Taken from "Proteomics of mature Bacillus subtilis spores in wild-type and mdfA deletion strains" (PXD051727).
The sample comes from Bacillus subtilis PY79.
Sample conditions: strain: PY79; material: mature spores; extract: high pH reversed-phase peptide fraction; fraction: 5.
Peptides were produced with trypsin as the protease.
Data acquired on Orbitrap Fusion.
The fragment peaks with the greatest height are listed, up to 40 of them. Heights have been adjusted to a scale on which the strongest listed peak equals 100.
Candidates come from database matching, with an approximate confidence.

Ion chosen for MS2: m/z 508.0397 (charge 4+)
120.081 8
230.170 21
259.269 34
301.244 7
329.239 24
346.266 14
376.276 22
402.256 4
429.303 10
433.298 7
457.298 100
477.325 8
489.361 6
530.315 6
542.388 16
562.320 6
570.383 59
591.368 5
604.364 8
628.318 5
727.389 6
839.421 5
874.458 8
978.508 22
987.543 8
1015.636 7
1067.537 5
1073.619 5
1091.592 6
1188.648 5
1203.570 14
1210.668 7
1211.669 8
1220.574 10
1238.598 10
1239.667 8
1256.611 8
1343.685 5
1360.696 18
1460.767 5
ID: (tmt)-VQLVGDDLFVTNTK(tmt) plus a sodium ion in place of a proton (+21.982 Da), site not determined - 90%
Source protein: Enolase (eno, P37869)
Protein positions: 309-322
Taxon: Bacillus subtilis
Fragment assignments: 120.081 [F immonium], 230.170 [cleaved tag], 301.244 [a1], 329.239 [b1], 376.276 [y1], 429.303 [a2], 457.298 [b2], 477.325 [y2], 542.388 [a3], 570.383 [b3], 591.368 [y3], 978.508 [b7], 1091.592 [b8], 1188.648 [y8], 1360.696 [y10]